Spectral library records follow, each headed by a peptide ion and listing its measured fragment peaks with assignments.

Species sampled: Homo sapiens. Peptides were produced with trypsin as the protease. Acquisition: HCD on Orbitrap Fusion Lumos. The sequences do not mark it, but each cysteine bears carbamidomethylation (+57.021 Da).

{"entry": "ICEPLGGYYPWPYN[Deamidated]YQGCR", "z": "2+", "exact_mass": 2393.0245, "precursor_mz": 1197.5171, "mz_array": [1991.877,1781.731,1724.712,1667.691,1504.628,1341.565,1324.542,1323.555,1244.514,1058.434,1053.471,1041.409,998.558,998.400,961.374,952.464,940.386,934.444,906.446,890.403,862.411,798.318,781.292,780.308,777.321,764.393,752.312,727.344,699.362,686.305,683.292,670.322,666.267,651.313,623.318,606.289,601.334,599.281,592.275,589.297,571.287,557.239,538.227,523.249,521.203,520.229,509.238,505.276,503.202,500.217,488.250,460.255,447.202,441.175,436.218,408.223,403.164,392.169,391.196,387.132,379.196,375.167,363.202,346.175,342.213,325.186,324.118,312.154,296.123,290.080,284.159,284.138,278.113,274.121,268.165,268.128,261.123,257.095,256.143,246.127,227.102,226.118,211.144,204.086,199.070,186.076,183.149,183.113,178.230,175.119,171.076,168.065,155.081,149.061,144.065,138.055,136.075,131.118,126.055,120.081], "intensity_array": [3.1,7.9,4.8,3.8,15.0,76.6,3.6,2.8,7.1,59.7,3.7,5.9,1.9,1.9,4.4,2.3,2.1,2.4,2.0,5.9,1.8,31.8,4.9,2.3,4.2,2.0,2.1,2.4,2.2,2.4,100.0,1.8,2.8,10.7,12.6,1.8,1.9,3.4,2.3,1.9,3.7,2.1,2.7,2.0,4.2,7.4,2.6,3.0,2.8,4.7,12.8,16.3,2.2,2.8,9.6,1.8,7.8,7.5,2.0,7.4,3.2,2.5,2.3,2.9,3.2,6.7,2.1,6.8,2.3,9.7,1.8,6.8,4.4,13.8,6.4,2.1,2.5,3.3,3.1,2.5,2.0,2.1,7.1,9.3,2.3,3.7,8.5,5.6,9.7,7.8,2.9,3.9,1.9,2.3,2.2,11.8,5.9,4.0,5.4,3.6], "ann": ["y16","y14","y13","y12","y11","y10","y10-NH3","","y9","y8","b9","y8-NH3","","","y7","","","","","b8","a8","y6","y6-NH3","","","","","b7","","","y5","b6","y5-NH3","PLGGYY internal","","","","","","","","","","","","y4","","","y4-NH3","b4","PLGGY internal","","YPW internal","GGYY internal","","","b3","y3","LGGY internal","CEP internal","","a3","","","","PLGG internal","","","","CE internal","","PW internal","GGY internal","b2","PLG internal","","YP internal","","PW-CO internal","a2","EP internal","","PL internal","","","","PL-CO internal","","","y1","","","","","","","imm(Y)","","",""]}
Certainty: 99%

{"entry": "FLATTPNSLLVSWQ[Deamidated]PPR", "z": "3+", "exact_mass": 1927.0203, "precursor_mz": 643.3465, "mz_array": [1395.734,1394.748,1096.620,1059.579,1041.573,1040.578,983.537,982.545,946.492,945.505,928.487,927.493,910.474,909.483,870.451,869.461,832.416,814.407,796.398,781.435,771.380,770.394,753.380,752.391,737.392,698.373,684.347,683.361,673.372,667.341,624.371,573.214,534.292,526.292,525.303,516.280,498.266,497.280,480.256,432.201,412.218,395.192,394.208,369.224,352.197,351.213,332.197,322.187,313.153,309.192,300.118,299.136,288.202,288.097,282.108,281.124,274.119,272.172,268.165,261.159,256.129,255.145,246.123,243.133,233.165,229.118,228.134,227.102,226.118,217.082,215.139,213.159,213.087,212.139,212.103,211.144,201.123,199.107,187.144,187.107,187.086,185.164,185.092,183.149,178.237,178.227,177.102,175.119,173.128,167.082,166.086,159.092,155.081,143.117,136.076,132.081,130.065,129.102,120.081,110.071], "intensity_array": [3.9,3.4,5.6,2.8,3.4,3.1,25.7,5.1,6.9,6.6,9.6,6.3,5.8,5.3,45.4,17.7,6.6,9.5,3.8,2.8,80.2,25.5,5.3,4.7,5.3,3.9,30.0,12.1,2.8,3.8,2.9,4.2,4.2,3.8,3.5,12.1,24.3,8.1,2.9,6.9,5.1,4.3,5.0,100.0,21.4,4.6,6.4,3.6,3.1,3.6,3.5,9.0,3.0,3.7,3.5,4.9,10.9,10.1,3.9,24.3,4.2,5.7,9.4,2.8,41.0,3.7,4.1,3.2,3.2,4.0,4.7,4.0,3.3,4.4,7.2,3.0,5.1,5.7,3.0,3.0,4.0,6.2,5.0,4.4,6.4,7.1,3.2,23.2,5.2,2.8,3.3,31.4,5.3,3.3,12.8,3.1,5.9,9.1,48.4,3.5], "ann": ["","y12","y9","","b10-NH3","b10-H2O","y8","","","b9","b9-NH3","b9-H2O","","","y7","","b8","b8-H2O","","","y6","","","","","","y5","","","","PNSLLV internal","","b5","","PNSLL internal","b5-H2O","y4","","y4-H2O","","PNSL internal","","","y3","y3-NH3","y3-H2O","b3","","TPN internal","","","PNS internal","","","","PNS-H2O internal","SW internal","y2","","b2","","y2-NH3","SW-CO internal","","a2","","","Q[Deamidated]P internal","","","","LV internal","","","PN internal","","SL internal","TP internal","","VS internal","","LV-CO internal","","","","","","y1","SL-CO internal","","","imm(W)","","","","","","","imm(F)",""]}
Certainty: 98%

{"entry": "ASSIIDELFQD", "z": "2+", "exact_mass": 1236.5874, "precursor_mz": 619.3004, "mz_array": [845.401,829.430,811.416,793.408,792.385,716.345,698.333,680.322,655.362,653.349,645.306,627.297,611.300,609.285,603.265,587.303,585.250,576.268,569.293,567.241,558.275,540.266,522.255,505.228,487.220,472.276,471.244,454.266,444.281,429.233,429.197,427.255,427.182,426.271,425.238,411.223,409.243,409.171,392.144,391.161,390.208,389.216,383.228,374.134,372.191,359.192,358.160,342.203,341.181,340.150,331.197,330.166,327.132,323.171,314.171,313.186,299.139,296.160,295.176,294.181,288.155,276.134,270.144,262.103,261.159,261.119,259.107,246.108,245.076,244.092,243.133,243.109,233.164,229.118,228.098,227.175,227.066,217.082,215.139,210.087,201.123,199.180,199.071,183.076,181.061,178.235,178.225,175.119,173.128,165.102,159.092,159.076,155.118,141.066,136.076,134.045,133.061,131.081,129.102,120.081], "intensity_array": [3.0,7.0,4.5,4.9,2.9,12.6,12.4,9.9,3.0,4.7,2.9,4.0,3.1,4.4,5.3,4.3,6.6,4.5,2.9,5.2,5.4,13.8,4.4,11.3,2.9,5.5,12.2,6.6,5.9,3.6,5.0,3.0,6.4,3.2,3.1,5.1,3.3,17.8,21.3,7.5,4.7,6.3,3.6,3.1,4.3,20.8,57.0,3.0,38.2,4.8,11.8,4.7,6.2,4.7,3.1,18.4,3.2,5.2,3.9,5.6,4.7,44.1,6.1,40.6,11.5,3.2,7.8,13.3,79.5,63.9,7.8,3.3,8.9,8.6,40.0,3.3,10.6,3.0,3.6,15.2,10.0,3.4,3.4,2.9,2.9,17.9,6.7,8.4,11.6,14.5,3.6,8.0,3.6,3.1,11.3,13.7,3.8,5.8,5.8,100.0], "ann": ["","b8","b8-H2O","","","b7","b7-H2O","","","","","","","","","b6","","","b6-H2O","","","","y4","y4-NH3","","b5","IIDE internal","b5-H2O","a5","SIID internal","","","","","","","","y3","y3-NH3","y3-H2O","","LFQ internal","","","","b4","IDE internal","IID internal","b4-H2O","IDE-H2O internal","a4","","","","","","","","","","SSI internal","FQ internal","SSI-H2O internal","y2","LF internal","","","b3","y2-NH3","y2-H2O","EL internal","","LF-CO internal","ID internal","b3-H2O","II internal","","","EL-CO internal","","SI internal","II-CO internal","","","","","","","SI-CO internal","","","b2","","b2-H2O","","y1","","a2","","imm(F)"]}
Certainty: 99%

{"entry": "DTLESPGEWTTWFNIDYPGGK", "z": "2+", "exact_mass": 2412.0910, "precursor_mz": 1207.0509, "mz_array": [1867.855,1585.741,1398.666,1347.599,1297.616,1291.595,1274.578,1248.578,1232.564,1196.572,1015.432,1010.492,937.401,934.431,863.424,837.372,829.360,811.350,749.385,719.353,718.849,672.298,662.326,654.289,636.299,600.264,571.249,553.239,546.238,528.228,521.271,510.219,503.259,501.193,470.202,469.276,459.207,442.207,441.197,431.212,402.125,397.135,381.176,371.155,366.139,358.208,356.192,343.160,340.196,331.088,330.165,312.155,292.103,286.102,285.144,284.160,284.123,274.092,267.133,262.118,261.155,243.133,242.113,230.113,228.134,226.118,217.082,215.139,213.087,212.103,204.134,204.086,199.071,197.128,197.044,189.086,187.143,186.124,186.076,185.091,183.149,178.234,178.224,175.119,172.108,171.076,168.065,167.081,167.034,159.091,157.097,155.081,147.113,144.065,138.055,136.075,129.102,126.055,121.028,120.081], "intensity_array": [4.0,3.9,10.3,3.6,8.6,5.6,3.6,3.0,4.6,11.7,3.1,14.6,2.8,5.8,16.0,6.4,5.9,3.0,8.2,4.3,2.8,4.2,3.1,4.9,20.5,3.7,5.0,5.7,4.6,5.3,29.3,3.8,4.8,5.0,10.1,3.7,3.6,5.5,3.5,3.1,6.6,3.0,3.2,4.7,12.7,100.0,10.1,4.9,6.3,3.8,10.8,16.1,6.7,3.7,3.8,5.2,24.2,26.2,3.0,3.0,12.2,10.1,3.9,4.2,4.4,4.0,12.2,8.9,3.4,7.0,9.5,57.2,7.3,4.2,5.1,4.1,3.1,3.2,18.4,5.9,2.9,18.6,3.1,9.6,3.0,6.6,26.2,2.8,6.2,8.3,3.2,8.6,4.6,9.7,62.8,8.6,6.3,24.5,5.0,8.6], "ann": ["y16","","y12","","y11","","","","","y10","b9","y9","","y16++","y8","","b8","b8-H2O","y7","","","PGEWTT internal","","","y6","","PGEWT internal","","b5","b5-H2O","y5","","","","PGEW internal","","b4","","b4-H2O","a4","","","","ESPG internal","","y4","","NID internal","y4-H2O","","b3","b3-H2O","","","","","PGE internal","","","","y3","","SPG internal","","","","b2","","","PGG internal","y2","","b2-H2O","","","a2","","y2-H2O","","","","","","","","","","","","imm(W)","","","y1","","","imm(Y)","y1-H2O","","","imm(F)"]}
Certainty: 99%

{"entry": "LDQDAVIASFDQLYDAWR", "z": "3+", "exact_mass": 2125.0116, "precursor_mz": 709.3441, "mz_array": [1424.525,1371.627,1341.506,1300.598,1270.471,1252.455,1214.567,1213.554,1141.428,1123.417,1066.493,1054.397,1035.510,951.464,939.368,934.443,922.427,858.529,840.515,826.433,823.410,810.327,787.492,785.459,782.335,772.444,755.393,713.344,697.241,693.299,686.444,672.377,662.314,659.362,642.308,640.221,625.289,624.298,614.314,610.354,592.346,573.361,547.261,543.241,529.224,472.204,447.187,444.317,432.235,430.155,421.172,413.215,399.222,397.171,391.161,372.122,369.176,361.199,359.120,357.176,350.134,345.249,344.174,342.202,328.186,315.127,286.140,263.102,254.150,246.180,245.128,244.092,243.133,242.150,235.107,229.118,228.134,217.133,215.139,213.159,211.144,207.113,201.123,199.071,187.144,187.071,185.128,183.149,178.228,175.119,159.091,157.133,155.081,147.113,143.118,136.076,130.086,130.065,129.102,120.081], "intensity_array": [11.7,10.2,10.3,24.2,25.7,13.2,14.7,12.1,19.8,28.4,62.1,42.7,11.8,47.3,30.4,32.8,15.3,35.0,9.5,12.0,84.0,41.0,45.1,10.9,10.9,11.8,12.7,10.6,23.9,9.2,40.6,9.4,9.5,14.4,54.7,21.6,10.6,10.2,9.3,9.7,9.2,32.2,72.8,23.4,21.9,11.7,8.8,14.3,98.1,20.2,10.8,11.6,11.6,14.6,12.1,10.2,11.4,20.2,12.4,20.0,27.6,15.5,9.8,10.7,9.1,13.1,26.3,18.7,9.2,16.1,11.2,37.5,13.0,10.5,20.7,19.6,14.0,9.9,12.6,10.8,9.3,27.4,21.4,17.7,9.1,9.4,15.9,9.0,24.0,51.4,44.6,15.2,9.4,21.0,19.8,57.7,8.7,13.1,17.8,100.0], "ann": ["","y11","","y10","","","y9 iso1","y9","","","y8","","","y7","","y7-NH3","","","","b8","y6","","","","","","b7","","","y5-NH3","","","","","b6","","b6-NH3","b6-H2O","a6","","","","y4","b5","","b4","","","y3","DQDA internal","ASFD internal","","DAVI internal","","FDQ internal","","","y2","DQD internal","b3","SFD internal","","y2-NH3","","","QDA internal","DAV internal","FD internal","","","","DQ internal","","QL internal","SF internal","b2","","","","VI internal","","SF-CO internal","a2","","","DA internal","IA internal","","","y1","imm(W)","IA-CO internal","","","","imm(Y)","","","","imm(F)"]}
Certainty: 99%